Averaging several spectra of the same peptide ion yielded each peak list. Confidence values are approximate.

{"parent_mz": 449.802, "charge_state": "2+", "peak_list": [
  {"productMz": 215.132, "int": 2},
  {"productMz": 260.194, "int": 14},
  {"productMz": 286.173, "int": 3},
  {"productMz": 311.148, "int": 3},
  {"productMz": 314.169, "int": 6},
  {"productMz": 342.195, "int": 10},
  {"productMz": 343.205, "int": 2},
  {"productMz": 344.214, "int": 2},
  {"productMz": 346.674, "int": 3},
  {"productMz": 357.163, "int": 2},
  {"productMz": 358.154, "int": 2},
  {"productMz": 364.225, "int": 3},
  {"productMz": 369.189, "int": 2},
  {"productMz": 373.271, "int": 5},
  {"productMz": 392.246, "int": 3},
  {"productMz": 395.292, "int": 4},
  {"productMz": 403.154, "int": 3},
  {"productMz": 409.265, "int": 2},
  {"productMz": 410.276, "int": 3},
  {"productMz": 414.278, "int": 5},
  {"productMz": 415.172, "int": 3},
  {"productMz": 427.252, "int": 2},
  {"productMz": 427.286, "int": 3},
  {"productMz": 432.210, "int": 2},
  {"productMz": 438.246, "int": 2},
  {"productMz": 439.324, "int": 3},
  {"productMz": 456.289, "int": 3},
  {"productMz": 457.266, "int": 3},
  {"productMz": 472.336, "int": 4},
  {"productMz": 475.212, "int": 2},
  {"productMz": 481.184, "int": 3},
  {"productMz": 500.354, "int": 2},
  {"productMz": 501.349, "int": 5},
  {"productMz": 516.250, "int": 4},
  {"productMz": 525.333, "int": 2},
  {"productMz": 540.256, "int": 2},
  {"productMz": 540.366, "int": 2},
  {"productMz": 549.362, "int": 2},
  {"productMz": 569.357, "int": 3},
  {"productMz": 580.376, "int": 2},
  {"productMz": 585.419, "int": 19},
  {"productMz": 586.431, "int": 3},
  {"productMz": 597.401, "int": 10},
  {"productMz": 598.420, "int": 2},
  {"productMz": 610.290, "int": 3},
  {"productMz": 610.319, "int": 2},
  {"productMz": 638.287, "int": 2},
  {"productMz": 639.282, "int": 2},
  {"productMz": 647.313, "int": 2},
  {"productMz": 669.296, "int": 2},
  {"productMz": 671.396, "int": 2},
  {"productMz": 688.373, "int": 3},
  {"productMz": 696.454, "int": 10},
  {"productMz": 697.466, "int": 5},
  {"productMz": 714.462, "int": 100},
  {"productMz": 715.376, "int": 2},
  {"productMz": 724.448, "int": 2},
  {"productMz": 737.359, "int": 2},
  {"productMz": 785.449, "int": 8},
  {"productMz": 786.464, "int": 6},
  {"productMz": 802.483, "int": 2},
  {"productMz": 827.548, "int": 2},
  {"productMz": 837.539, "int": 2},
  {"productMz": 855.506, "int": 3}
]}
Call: AIEIVIIK 99%
Modifications: none | Calculated monoisotopic mass: 897.5899 Da | Intensity explained: 59% | Stretches of unproven order: I7-K8
Interpreted peaks: 260.194 [y2]; 373.271 [y3]; 472.336 [y4]; 585.419 [y5]; 714.462 [y6]; 827.548 [y7]; 414.278 [y7^2]; 314.169 [b3]; 427.252 [b4]; 696.454 [y6-H2O]; 697.466 [y6-NH3]; 286.173 [a3]; 342.195 [int. EIV]; 439.324 [int. IVII]; 586.431 [y5 isotope]

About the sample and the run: Sample from Zea mays. Acquired with CID fragmentation.